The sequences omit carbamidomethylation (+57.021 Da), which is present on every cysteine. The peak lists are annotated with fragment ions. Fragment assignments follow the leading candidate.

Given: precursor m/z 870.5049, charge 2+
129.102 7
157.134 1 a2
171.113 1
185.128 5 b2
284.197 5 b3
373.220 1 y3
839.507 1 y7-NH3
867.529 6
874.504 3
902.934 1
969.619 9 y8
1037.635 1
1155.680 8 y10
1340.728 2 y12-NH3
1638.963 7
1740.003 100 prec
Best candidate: ALVVSDADITLLRPRT
Posterior probability: 90%
Molecular formula: C76H134N22O24 | Calculated monoisotopic mass: 1738.9941 Da | Share of listed intensity explained: 83% | Bond coverage: 5 of 15 | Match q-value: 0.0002 | Protein's organism: Nitrososphaera viennensis

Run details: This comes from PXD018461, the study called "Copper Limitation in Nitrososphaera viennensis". The sample derives from Nitrososphaera viennensis EN76. Proteolysis: trypsin. Instrument for these spectra: Q Exactive Plus. Note that fragments of known charge are reported as if singly charged.